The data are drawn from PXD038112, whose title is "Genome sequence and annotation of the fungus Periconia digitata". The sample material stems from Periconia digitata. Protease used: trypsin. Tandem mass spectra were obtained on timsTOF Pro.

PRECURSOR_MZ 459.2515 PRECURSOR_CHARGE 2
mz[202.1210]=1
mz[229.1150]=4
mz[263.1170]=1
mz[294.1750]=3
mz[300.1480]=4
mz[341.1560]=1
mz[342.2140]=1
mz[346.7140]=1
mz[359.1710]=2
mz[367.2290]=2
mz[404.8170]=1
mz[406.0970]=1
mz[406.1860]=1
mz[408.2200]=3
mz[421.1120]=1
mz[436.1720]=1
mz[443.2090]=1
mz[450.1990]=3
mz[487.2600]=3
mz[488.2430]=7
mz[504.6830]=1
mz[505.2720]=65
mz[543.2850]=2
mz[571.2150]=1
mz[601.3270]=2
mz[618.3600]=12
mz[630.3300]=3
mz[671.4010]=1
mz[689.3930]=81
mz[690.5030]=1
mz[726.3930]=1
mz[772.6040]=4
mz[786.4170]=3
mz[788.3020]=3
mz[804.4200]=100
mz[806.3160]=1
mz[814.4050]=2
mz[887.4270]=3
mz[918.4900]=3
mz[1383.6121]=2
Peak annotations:
m/z 294.1750: y2 +FK
m/z 408.2200: y3 +N
m/z 505.2720: y4 +P
m/z 618.3600: y5 +L
m/z 689.3930: y6 +A
m/z 804.4200: y7 +D
m/z 229.1150: b2 +LD
m/z 300.1480: b3 +A
m/z 487.2600: y4-H2O
m/z 488.2430: y4-NH3
m/z 601.3270: y5-NH3
m/z 786.4170: y7-H2O
m/z 359.1710: internal PNF
ID: LDALPNFK (99%)
Modified residues: none
Chemical formula: C43H68N10O12
Share of listed intensity explained: 86%
Bond coverage: 6 of 7
Protein: Thioredoxin-like protein (PDIGIT_LOCUS3544, A0A9W4XRW2)
Protein's organism: Periconia digitata
Precursor neutral mass: 916.488 Da